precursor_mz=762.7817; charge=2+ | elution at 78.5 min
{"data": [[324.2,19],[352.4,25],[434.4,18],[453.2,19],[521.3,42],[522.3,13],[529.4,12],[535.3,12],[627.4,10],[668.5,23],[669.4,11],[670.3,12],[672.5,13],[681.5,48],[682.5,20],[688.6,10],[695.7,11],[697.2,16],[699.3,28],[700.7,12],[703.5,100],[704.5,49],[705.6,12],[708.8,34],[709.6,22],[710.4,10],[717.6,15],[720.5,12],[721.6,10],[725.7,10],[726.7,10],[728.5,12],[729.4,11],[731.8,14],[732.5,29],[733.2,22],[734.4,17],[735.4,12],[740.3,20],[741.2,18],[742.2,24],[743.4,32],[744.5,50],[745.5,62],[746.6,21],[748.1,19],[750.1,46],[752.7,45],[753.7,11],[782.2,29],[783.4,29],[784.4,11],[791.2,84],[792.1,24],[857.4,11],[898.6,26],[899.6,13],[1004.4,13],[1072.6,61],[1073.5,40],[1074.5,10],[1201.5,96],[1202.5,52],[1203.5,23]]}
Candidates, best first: {"YC(cam)EC(pam)DDFSC(cam)VR": "strong, 90%"}
Modifications: carbamidomethylation on C2, propionamide on C4 and carbamidomethylation on C9 | Mass error: +0.6 ppm | Intensity explained: 33% | Bond coverage: 8 of 10 | From protein: Integrin beta-3 (ITGB3, P05106) | Observed mass: 1523.549 Da
Peaks accounted for:
  434.4 y3 +C(cam)VR
  521.3 y4 +S
  668.5 y5 +F
  783.4 y6 +D
  1072.6 y8 +C(pam)D
  1201.5 y9 +E
  681.5 y10^2+ +C(cam)
  324.2 b2 +YC(cam)
  453.2 b3 +E
  627.4 b4 +C(pam)
  742.2 b5 +D
  857.4 b6 +D
  1004.4 b7 +F
  522.3 y4 iso1
  669.4 y5 iso1
  784.4 y6 iso1
  1073.5 y8 iso1
  1202.5 y9 iso1

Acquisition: Biological source: Homo sapiens. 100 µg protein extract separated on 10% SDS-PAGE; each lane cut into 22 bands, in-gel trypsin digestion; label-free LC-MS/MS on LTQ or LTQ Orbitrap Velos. Conditions of this sample: material: carotid atherosclerotic plaque tissue; clinical group: carotid atherosclerosis; method: SDS-PAGE in-gel tryptic digest, label-free LC-MS/MS; fraction: gel band 5. The digestion used trypsin. Fragmentation: CID. Fragment m/z values are accurate only to about 0.5.